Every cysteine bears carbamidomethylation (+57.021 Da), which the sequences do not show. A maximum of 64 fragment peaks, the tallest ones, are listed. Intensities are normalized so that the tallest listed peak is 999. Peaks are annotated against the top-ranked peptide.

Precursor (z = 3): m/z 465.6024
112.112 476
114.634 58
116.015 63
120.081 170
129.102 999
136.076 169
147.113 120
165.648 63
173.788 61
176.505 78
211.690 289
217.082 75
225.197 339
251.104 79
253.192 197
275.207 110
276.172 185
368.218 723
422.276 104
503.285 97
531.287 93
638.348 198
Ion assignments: y1 +K at 147.113 | y2 +K at 275.207 | y3 +F at 422.276 | y5 +SE at 638.348 | b2 +(+26)-II at 253.192 | b3 +D at 368.218 | b4 +Y at 531.287 | y1-H2O at 129.102 | a1 at 112.112 | a2 at 225.197 | a4 at 503.285 | int. SE at 217.082 | int. FK at 276.172 | immonium F at 120.081 | immonium Y at 136.076
Best match: (+26)-IIDYIISEFKK
Match probability: 85%
Modifications: an acetaldehyde adduct on the N-terminus
Calculated mass: 1393.7857 Da
Mass error: -0.2 ppm
Backbone bonds with an ion: 7 of 10
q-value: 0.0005
Protein's organism: Cupriavidus necator
Neutral mass: 1393.785 Da

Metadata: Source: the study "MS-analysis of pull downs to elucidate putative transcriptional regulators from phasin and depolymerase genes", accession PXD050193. The sample comes from Cupriavidus necator H16. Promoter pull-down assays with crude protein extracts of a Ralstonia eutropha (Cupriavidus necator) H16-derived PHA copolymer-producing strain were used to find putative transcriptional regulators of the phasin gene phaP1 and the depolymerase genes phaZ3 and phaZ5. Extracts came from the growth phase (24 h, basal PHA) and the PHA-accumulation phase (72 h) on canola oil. Experimental condition: strain: Re2058/pCB113 (derived from H16); material: promoter pull-down eluate from crude protein extract; medium: mineral salts medium with canola oil and urea; treatment: promoter DNA pull-down. Digestion: trypsin. For these measurements the instrument was Q Exactive HF. Note that fragments of known charge are reported as if singly charged.